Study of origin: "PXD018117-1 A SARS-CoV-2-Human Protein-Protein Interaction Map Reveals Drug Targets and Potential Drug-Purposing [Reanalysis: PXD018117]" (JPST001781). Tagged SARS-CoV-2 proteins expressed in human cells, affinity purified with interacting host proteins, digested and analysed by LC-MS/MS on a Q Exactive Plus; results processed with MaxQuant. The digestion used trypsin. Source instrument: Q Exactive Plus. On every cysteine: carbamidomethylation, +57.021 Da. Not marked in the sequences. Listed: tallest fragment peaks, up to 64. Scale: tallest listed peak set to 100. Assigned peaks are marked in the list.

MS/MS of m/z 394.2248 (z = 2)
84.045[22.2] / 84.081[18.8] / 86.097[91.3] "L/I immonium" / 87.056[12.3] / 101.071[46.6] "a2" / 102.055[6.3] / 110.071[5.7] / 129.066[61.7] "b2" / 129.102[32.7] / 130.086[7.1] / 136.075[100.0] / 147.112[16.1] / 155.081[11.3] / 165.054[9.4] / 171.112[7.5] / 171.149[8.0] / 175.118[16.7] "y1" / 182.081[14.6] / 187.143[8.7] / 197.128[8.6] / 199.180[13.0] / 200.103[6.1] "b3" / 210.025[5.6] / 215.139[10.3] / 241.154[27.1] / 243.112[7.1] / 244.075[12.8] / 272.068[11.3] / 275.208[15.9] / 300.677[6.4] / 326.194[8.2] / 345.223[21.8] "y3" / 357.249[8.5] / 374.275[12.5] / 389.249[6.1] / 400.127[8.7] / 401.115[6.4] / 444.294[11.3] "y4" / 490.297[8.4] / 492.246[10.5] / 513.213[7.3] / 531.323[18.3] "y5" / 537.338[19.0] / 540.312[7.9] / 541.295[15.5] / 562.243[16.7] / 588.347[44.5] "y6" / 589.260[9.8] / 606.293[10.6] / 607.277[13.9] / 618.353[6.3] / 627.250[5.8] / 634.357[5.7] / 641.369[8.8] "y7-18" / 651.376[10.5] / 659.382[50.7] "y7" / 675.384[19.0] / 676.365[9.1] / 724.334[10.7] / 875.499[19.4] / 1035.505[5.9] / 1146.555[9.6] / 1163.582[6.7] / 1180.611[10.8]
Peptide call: GAAGSVGLR
Estimated confidence: 99%
Other contenders: n/a
PTMs: none
Theoretical neutral mass: 786.4348 Da
Precursor mass error: +0.3 ppm
Share of listed intensity explained: 35%
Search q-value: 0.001
Measured neutral mass: 786.435 Da
Order taken from the database: G1-A2, G7-L8